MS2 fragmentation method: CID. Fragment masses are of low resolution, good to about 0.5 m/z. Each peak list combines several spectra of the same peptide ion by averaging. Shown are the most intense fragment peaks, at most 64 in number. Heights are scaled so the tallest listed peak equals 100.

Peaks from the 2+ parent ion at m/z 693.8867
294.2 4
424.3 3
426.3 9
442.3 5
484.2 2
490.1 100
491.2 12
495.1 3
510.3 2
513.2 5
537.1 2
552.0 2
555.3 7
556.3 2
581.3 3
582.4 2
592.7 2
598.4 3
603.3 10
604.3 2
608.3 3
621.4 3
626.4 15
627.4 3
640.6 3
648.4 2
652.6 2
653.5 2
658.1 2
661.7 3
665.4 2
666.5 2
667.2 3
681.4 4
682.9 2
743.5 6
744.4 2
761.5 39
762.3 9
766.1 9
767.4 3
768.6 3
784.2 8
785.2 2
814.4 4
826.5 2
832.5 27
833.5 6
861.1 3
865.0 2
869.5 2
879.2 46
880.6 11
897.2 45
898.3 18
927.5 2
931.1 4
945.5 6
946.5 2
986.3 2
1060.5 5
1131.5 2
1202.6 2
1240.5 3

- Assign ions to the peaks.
  y2 +M(ox)K	294.2
y4 +PV	490.1
y5 +L	603.3
y7 +GT	761.5
y8 +A	832.5
y9 +I	945.5
y10 +D	1060.5
y11 +A	1131.5
y12 +A	1202.6
b5	442.3
b6 +I	555.3
b7 +A	626.4
b9 +GT	784.2
b10 +L	897.2
b13 +PVM(ox)	1240.5
y7-H2O	743.5
y8-H2O	814.4
y9-H2O	927.5
b5-H2O	424.3
b7-H2O	608.3
b8-H2O	665.4
a10	869.5
y4 isotope	491.2
b6 isotope	556.3
y5 isotope	604.3
b7 isotope	627.4
b9 isotope	785.2
y8 isotope	833.5
b10 isotope	898.3
y9 isotope	946.5

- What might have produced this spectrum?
  IAAADIAGTLPVM(ox)K
Conf.: secure, 99%

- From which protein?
  Bifunctional glutamine synthetase adenylyltransferase/adenylyl-removing enzyme (glnE, P30870), residues 628 to 641.

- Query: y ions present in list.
  y2, y4, y5, y7, y8, y9, y10, y11 and y12.

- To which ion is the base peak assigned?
  The peak at m/z 490.1 comes from y4, that is, the last 4 residues (PVMK), charge 1+.

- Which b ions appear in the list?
  b5, b6, b7, b9, b10 and b13.